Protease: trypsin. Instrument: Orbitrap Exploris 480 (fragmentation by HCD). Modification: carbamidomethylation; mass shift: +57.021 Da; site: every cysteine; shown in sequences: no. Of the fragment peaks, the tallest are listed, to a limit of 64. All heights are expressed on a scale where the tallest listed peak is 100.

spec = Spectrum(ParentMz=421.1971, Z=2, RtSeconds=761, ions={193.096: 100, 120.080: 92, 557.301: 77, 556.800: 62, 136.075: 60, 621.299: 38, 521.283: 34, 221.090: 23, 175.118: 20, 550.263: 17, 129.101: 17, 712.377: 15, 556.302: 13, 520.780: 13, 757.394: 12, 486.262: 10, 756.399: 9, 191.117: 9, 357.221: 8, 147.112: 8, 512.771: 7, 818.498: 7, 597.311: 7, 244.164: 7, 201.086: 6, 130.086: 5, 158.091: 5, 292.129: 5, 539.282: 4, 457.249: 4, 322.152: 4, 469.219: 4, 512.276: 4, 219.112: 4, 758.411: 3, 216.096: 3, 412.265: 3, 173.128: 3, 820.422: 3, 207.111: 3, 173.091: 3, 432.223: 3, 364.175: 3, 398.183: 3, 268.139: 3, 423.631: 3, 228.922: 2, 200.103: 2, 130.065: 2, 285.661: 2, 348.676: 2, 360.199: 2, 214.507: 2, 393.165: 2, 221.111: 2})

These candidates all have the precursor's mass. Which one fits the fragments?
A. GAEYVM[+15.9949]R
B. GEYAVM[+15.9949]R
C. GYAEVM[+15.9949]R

C (GYAEVM[+15.9949]R). Matched b and y ions stand at 2 for A, 2 for B and 6 for C.

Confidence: 90%
Peak annotations: 175.118 (y1), 322.152 (y2), 550.263 (y4), 621.299 (y5), 221.090 (b2), 292.129 (b3), 158.091 (y1-NH3), 357.221 (y3-CH4SO), 486.262 (y4-CH4SO), 557.301 (y5-CH4SO), 193.096 (a2), 136.075 (immonium Y)